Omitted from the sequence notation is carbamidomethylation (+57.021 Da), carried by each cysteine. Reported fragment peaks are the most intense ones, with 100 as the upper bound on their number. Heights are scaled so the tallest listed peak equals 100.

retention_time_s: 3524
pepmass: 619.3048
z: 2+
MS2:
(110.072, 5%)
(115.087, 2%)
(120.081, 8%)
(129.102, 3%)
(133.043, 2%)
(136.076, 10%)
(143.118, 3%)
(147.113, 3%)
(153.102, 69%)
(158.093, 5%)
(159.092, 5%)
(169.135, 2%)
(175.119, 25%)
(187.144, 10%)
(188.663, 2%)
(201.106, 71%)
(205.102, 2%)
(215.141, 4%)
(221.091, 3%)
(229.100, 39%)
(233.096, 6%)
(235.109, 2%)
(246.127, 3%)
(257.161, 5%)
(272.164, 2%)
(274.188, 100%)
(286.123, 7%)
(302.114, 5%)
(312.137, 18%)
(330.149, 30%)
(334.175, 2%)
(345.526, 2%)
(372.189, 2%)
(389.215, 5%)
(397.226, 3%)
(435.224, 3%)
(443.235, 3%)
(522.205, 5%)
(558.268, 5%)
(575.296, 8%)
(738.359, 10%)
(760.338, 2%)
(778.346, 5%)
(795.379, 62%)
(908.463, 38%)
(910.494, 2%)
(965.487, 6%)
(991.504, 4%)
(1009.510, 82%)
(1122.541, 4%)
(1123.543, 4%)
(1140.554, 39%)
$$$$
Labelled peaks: imm. Y = 136.076, y1-NH3 = 158.093, imm. W = 159.092, y1 = 175.119, internal TL-CO = 187.144, a2 = 201.106, internal MT-CO = 205.102, internal TL = 215.141, internal GY = 221.091, b2 = 229.100, internal MT = 233.096, y2-NH3 = 257.161, y2 = 274.188, internal WD = 302.114, b3-H2O = 312.137, b3 = 330.149, internal LGY = 334.175, y3-NH3 = 372.189, y3 = 389.215, internal TLGY = 435.224, b4 = 443.235, y4-NH3 = 558.268, y4 = 575.296, y5 = 738.359, y6-NH3 = 778.346, y6 = 795.379, y7 = 908.463, y8-H2O = 991.504, y8 = 1009.510, y9-H2O = 1122.541, y9-H2O isotope = 1123.543, y9 = 1140.554
Possible sequences:
  PMTLGYWDVR (prob. 99%)
Mods: none; Molecular formula: C57H84N14O15S; Precursor error: -0.9 ppm; Explained intensity: 82%; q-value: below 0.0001; Order not fixed by the main ion series: none

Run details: Source species: Oryctolagus cuniculus. Conditions of this sample: material: brain-derived extracellular vesicles. The digest was prepared with trypsin. Run on Orbitrap Exploris 240.